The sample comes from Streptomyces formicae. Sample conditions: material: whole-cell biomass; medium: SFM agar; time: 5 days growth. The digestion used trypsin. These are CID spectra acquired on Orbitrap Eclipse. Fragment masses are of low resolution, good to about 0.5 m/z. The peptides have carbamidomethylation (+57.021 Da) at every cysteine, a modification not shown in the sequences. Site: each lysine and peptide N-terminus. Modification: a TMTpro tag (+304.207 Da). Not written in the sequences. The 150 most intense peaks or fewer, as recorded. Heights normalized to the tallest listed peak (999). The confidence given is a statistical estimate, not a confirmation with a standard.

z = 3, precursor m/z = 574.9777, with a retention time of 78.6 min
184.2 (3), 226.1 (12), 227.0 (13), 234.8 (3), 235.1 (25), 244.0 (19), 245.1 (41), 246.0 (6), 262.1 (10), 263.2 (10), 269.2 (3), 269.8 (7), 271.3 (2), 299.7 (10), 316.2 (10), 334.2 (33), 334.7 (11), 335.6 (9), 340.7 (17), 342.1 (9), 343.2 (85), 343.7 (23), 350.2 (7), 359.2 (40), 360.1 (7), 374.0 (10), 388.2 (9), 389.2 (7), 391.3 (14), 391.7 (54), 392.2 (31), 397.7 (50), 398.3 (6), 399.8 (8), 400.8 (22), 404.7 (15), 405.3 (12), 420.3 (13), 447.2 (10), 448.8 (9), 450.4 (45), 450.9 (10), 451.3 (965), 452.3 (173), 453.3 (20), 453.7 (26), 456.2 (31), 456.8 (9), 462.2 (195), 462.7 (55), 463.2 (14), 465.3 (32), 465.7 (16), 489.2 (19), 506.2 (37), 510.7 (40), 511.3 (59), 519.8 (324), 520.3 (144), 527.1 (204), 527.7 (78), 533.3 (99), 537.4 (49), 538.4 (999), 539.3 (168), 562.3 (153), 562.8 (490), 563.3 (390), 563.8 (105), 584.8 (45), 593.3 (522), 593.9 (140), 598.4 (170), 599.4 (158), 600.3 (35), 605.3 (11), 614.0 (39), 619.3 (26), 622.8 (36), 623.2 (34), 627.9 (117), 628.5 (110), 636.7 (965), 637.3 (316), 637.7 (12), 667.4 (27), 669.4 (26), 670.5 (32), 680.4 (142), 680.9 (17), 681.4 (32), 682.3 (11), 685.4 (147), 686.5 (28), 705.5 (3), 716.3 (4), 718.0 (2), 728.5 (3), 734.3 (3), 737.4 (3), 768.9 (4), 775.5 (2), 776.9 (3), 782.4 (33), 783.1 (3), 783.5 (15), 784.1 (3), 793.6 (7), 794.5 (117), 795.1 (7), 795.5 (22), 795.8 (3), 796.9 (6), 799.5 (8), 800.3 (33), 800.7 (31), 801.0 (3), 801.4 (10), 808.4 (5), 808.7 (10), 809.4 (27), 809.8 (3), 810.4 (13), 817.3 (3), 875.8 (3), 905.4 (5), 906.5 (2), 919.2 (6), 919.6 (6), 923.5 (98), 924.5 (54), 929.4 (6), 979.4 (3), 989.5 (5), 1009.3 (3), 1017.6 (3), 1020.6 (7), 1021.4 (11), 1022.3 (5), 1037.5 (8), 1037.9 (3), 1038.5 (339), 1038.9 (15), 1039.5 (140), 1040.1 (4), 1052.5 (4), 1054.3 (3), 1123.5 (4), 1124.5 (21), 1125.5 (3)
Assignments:
451.3	y1
538.4	y2
685.4	y3
343.2	y3++
400.8	y4++
465.3	y5++
533.3	b2
680.4	b3
794.5	b4
397.7	b4++
923.5	b5
462.2	b5++
1038.5	b6
519.8	b6++
593.3	b7++
636.7	b8++
667.4	y3-H2O
782.4	y4-H2O
510.7	b6-H2O++
627.9	b8-H2O++
452.3	y1 isotope
539.3	y2 isotope
686.5	y3 isotope
924.5	b5 isotope
Suggested sequence: DIFNEDFSK
Confidence: 99%
Mods: only the fixed ones
Molecular formula: C66[13C]14H121N13[15N]4O24
Precursor mass error: -0.5 ppm
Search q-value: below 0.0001
Measured neutral mass: 1721.911 Da
Residues whose order the peaks leave open: D1-I2